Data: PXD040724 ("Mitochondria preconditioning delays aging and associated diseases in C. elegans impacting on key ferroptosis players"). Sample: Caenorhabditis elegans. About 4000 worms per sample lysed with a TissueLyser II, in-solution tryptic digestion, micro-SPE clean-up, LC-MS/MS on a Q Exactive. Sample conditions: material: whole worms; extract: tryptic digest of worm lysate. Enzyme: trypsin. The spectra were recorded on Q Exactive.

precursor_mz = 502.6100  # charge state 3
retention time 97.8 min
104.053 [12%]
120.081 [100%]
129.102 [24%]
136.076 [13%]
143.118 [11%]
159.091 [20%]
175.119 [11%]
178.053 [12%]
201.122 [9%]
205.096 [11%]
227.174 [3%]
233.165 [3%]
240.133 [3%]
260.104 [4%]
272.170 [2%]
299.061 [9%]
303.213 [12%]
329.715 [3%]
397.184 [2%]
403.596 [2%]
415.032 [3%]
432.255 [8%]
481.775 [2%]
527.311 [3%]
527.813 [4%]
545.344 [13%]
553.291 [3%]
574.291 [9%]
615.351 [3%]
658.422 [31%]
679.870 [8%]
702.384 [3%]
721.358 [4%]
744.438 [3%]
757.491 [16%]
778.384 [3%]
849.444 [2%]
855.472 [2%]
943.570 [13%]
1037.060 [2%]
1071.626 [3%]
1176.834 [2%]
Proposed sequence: FGTEQWVLLEKR
Assignment confidence: 0.99
Calculated monoisotopic mass: 1504.8038 Da; Mass error: +2.9 ppm; Backbone bonds with an ion: 10 of 11; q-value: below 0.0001; Neutral mass: 1504.808 Da; Order not shown by the fragments: T3-E4
Peak labels:
104.053 [12%] (unknown)
120.081 [100%] (immonium F)
129.102 [24%] (unknown)
136.076 [13%] (unknown)
143.118 [11%] (unknown)
159.091 [20%] (immonium W)
175.119 [11%] (y1)
178.053 [12%] (unknown)
201.122 [9%] (unknown)
205.096 [11%] (b2)
227.174 [3%] (internal LL)
233.165 [3%] (unknown)
240.133 [3%] (unknown)
260.104 [4%] (unknown)
272.170 [2%] (unknown)
299.061 [9%] (unknown)
303.213 [12%] (y2)
329.715 [3%] (y5^2)
397.184 [2%] (unknown)
403.596 [2%] (unknown)
415.032 [3%] (unknown)
432.255 [8%] (y3)
481.775 [2%] (unknown)
527.311 [3%] (y8-18^2)
527.813 [4%] (unknown)
545.344 [13%] (y4)
553.291 [3%] (unknown)
574.291 [9%] (unknown)
615.351 [3%] (unknown)
658.422 [31%] (y5)
679.870 [8%] (y11^2)
702.384 [3%] (unknown)
721.358 [4%] (unknown)
744.438 [3%] (unknown)
757.491 [16%] (y6)
778.384 [3%] (unknown)
849.444 [2%] (unknown)
855.472 [2%] (unknown)
943.570 [13%] (y7)
1037.060 [2%] (unknown)
1071.626 [3%] (y8)
1176.834 [2%] (unknown)